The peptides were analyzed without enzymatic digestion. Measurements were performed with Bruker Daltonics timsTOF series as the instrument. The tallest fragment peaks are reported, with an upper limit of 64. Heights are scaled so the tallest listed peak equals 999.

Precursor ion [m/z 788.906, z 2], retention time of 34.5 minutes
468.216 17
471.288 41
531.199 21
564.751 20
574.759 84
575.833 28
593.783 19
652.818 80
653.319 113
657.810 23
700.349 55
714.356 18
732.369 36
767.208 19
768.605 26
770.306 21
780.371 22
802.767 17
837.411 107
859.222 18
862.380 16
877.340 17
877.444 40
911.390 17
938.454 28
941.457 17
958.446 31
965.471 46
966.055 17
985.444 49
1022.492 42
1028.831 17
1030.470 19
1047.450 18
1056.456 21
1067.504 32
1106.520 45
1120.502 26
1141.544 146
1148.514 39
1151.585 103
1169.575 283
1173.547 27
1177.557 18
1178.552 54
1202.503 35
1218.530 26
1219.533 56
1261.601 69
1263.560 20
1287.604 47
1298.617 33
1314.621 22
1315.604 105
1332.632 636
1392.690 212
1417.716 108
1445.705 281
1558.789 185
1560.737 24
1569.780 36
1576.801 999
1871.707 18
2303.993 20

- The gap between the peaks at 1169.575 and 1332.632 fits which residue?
  The residue matching the gap of 163.057 is tyrosine (Y), residue mass 163.063.

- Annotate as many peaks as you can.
  877.444 -> y(7), 1106.520 -> y(9) +ND, 1177.557 -> y(10) +A, 653.319 -> y(11)++ +K, 1392.690 -> y(12) +S, 732.369 -> y(13)++ +A, 471.288 -> b(5), 700.349 -> b(7) +ND, 837.411 -> b(8) +H, 965.471 -> b(9) +Q, 1022.492 -> b(10) +G, 1169.575 -> b(11) +F, 1332.632 -> b(12) +Y, 1445.705 -> b(13) +L, 1287.604 -> y(11)-H2O, 1314.621 -> b(12)-H2O, 1315.604 -> b(12)-NH3, 657.810 -> b(12)-H2O++, 714.356 -> b(13)-H2O++, 1417.716 -> a(13), 780.371 -> precursor-NH3++, 1576.801 -> precursor

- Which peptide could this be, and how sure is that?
  IASKANDHQGFYLL (firm, 99%)

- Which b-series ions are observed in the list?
  b5, b7, b8, b9, b10, b11, b12 and b13.

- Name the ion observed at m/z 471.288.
  What appears at m/z 471.288 is b(5), namely the first 5 residues (IASKA), charge 1+.